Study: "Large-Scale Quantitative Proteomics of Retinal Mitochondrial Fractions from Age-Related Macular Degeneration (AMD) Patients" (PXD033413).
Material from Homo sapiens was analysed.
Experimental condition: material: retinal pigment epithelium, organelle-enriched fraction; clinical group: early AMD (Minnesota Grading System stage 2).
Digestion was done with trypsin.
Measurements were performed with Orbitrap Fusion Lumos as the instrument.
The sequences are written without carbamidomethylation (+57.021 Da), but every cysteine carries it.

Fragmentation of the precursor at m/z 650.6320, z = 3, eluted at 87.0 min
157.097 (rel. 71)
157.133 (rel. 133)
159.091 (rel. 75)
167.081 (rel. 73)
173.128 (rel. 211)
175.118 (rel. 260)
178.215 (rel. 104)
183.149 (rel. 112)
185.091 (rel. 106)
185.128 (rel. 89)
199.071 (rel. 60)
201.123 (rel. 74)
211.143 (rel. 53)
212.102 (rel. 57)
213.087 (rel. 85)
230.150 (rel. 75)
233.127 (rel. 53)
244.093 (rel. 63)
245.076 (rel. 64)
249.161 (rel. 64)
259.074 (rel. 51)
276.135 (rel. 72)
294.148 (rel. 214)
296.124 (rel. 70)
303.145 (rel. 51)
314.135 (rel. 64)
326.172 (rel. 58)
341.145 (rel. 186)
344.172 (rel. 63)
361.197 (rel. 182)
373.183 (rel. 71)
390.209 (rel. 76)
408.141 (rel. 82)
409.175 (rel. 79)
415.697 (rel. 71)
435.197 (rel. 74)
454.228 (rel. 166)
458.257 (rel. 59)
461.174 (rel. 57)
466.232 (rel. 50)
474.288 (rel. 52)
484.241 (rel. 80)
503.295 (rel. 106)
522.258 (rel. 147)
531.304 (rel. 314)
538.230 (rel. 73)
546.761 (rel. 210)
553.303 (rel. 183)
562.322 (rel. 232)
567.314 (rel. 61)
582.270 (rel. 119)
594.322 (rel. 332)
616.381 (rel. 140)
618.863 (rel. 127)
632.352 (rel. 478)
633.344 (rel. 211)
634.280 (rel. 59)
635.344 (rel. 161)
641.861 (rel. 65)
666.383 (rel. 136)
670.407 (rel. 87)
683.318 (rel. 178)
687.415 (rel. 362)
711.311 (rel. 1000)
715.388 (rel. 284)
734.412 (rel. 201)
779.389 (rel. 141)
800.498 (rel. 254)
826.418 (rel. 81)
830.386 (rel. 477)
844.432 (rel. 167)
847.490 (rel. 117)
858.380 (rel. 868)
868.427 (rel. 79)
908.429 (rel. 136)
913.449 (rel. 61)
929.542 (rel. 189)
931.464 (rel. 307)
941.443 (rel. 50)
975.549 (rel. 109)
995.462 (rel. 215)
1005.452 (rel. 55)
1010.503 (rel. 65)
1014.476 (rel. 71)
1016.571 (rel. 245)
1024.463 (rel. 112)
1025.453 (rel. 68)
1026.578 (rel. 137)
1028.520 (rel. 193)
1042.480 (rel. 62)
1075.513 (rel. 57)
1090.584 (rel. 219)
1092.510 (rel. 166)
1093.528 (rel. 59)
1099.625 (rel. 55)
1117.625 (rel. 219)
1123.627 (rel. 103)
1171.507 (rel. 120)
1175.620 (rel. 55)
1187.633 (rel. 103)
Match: YRDFEFPSEM[+15.9949]TGIWR
Confidence in the match: 99%
Theoretical neutral mass: 1948.8778 Da; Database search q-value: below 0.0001; Organism: Homo sapiens; Residues the ladder does not order: Y1-D3
Marked peaks: [(159.091, "imm W"), (175.118, "y1+"), (296.124, "PSE-H2O internal"), (303.145, "b2-NH3+"), (314.135, "PSE internal"), (344.172, "y2-NH3+"), (361.197, "y2+"), (435.197, "b3+"), (461.174, "PSEM[+15.9949] internal"), (474.288, "y3+"), (531.304, "y4+"), (546.761, "y9++"), (582.270, "b4+"), (632.352, "y5+"), (683.318, "a5+"), (711.311, "b5+"), (715.388, "y6-CH4SO+"), (779.389, "y6+"), (830.386, "a6+"), (844.432, "y7-CH4SO+"), (858.380, "b6+"), (908.429, "y7+"), (931.464, "y8-CH4SO+"), (995.462, "y8+"), (1024.463, "b8-H2O+"), (1028.520, "y9-CH4SO+"), (1092.510, "y9+"), (1171.507, "b9+")]
Likely co-fragmented peptide: IPDQLVILDM[+15.9949]K, 2+, precursor 650.86. Ions: b2+ 211.143, y2+ 294.148, b3+ 326.172, y3+ 409.175, b4+ 454.228, y4+ 522.258, b5+ 567.314, y5+ 635.344, b6+ 666.383, y6+ 734.412, y8+ 975.549, y9+ 1090.584, y10+ 1187.633